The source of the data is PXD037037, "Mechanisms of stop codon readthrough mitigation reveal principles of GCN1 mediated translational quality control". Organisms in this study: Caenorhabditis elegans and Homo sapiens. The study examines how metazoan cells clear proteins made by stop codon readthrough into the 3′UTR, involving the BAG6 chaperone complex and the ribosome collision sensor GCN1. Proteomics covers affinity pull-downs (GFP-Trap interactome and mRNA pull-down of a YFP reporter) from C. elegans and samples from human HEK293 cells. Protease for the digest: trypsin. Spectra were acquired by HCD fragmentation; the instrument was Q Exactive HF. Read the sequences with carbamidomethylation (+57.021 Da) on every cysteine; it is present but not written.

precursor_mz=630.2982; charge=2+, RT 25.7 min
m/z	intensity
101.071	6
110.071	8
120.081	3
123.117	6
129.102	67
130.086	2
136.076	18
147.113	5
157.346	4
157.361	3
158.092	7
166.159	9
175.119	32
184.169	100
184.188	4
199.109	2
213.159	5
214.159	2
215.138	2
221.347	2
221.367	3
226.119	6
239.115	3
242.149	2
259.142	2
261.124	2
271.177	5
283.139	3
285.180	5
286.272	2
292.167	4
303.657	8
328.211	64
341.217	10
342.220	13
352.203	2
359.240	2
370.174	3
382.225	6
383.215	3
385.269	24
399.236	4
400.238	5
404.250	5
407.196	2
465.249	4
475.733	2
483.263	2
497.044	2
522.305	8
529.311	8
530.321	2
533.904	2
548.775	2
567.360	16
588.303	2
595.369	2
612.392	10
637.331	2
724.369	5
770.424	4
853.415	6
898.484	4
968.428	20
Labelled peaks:
136.076  imm Y
158.092  y1-NH3
175.119  y1
271.177  y2-NH3
292.167  b2
342.220  y3-NH3
359.240  y3
407.196  b3
522.305  y4
548.775  y9^2+
637.331  y5
724.369  y6
853.415  y7
968.428  y8
Putative IDs:
1. YKDESDYALR (0.99)
Elemental formula: C55H82N14O20 | Share of listed intensity explained: 22% | Cleavages seen: 8 of 9 | Source protein: Protein SPT2 homolog (SPTY2D1, Q68D10) | Location: 630-639 | Organism: Homo sapiens | Order taken from the database: A8-L9